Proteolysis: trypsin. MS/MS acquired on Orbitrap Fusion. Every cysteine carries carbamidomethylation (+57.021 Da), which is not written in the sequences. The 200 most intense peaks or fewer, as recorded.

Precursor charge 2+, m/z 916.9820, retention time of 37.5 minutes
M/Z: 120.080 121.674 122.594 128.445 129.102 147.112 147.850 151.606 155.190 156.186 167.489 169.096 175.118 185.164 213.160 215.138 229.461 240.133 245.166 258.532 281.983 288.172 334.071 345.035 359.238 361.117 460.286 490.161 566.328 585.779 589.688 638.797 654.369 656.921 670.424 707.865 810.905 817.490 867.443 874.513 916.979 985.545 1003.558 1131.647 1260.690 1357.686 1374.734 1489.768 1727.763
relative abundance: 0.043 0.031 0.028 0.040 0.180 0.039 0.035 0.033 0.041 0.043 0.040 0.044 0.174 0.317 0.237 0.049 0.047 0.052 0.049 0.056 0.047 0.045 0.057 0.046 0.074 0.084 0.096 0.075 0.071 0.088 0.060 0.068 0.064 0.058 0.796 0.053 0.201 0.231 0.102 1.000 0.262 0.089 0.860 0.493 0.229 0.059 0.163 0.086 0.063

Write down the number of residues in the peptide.
16 residues in total.

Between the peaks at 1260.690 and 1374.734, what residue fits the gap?
Taking the difference yields 114.044, in agreement with asparagine (N), residue mass 114.043.

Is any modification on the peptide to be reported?
No, none.

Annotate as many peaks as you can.
* 175.12 = y1+
* 359.24 = y3+
* 460.29 = y4+
* 670.42 = y6+
* 817.49 = y7+
* 874.51 = y8+
* 1003.56 = y9+
* 1131.65 = y10+
* 566.33 = y10++
* 1260.69 = y11+
* 1374.73 = y12+
* 1489.77 = y13+
* 810.91 = y14++
* 867.44 = y15++
* 213.16 = b2+
* 985.55 = y9-H2O+
* 185.16 = a2+
* 916.98 = precursor++
* 215.14 = IT internal
* 361.12 = MDN internal
* 490.16 = MDNE internal
* 120.08 = Imm-F

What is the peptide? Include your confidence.
1. VLMDNEKEGFPITALR [99%]

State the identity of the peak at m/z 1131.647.
At m/z 1131.647: y10+, corresponding to the last 10 residues (KEGFPITALR), charge 1+.

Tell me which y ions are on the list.
y1, y3, y4, y6, y7, y8, y9, y10, y11, y12, y13, y14 and y15.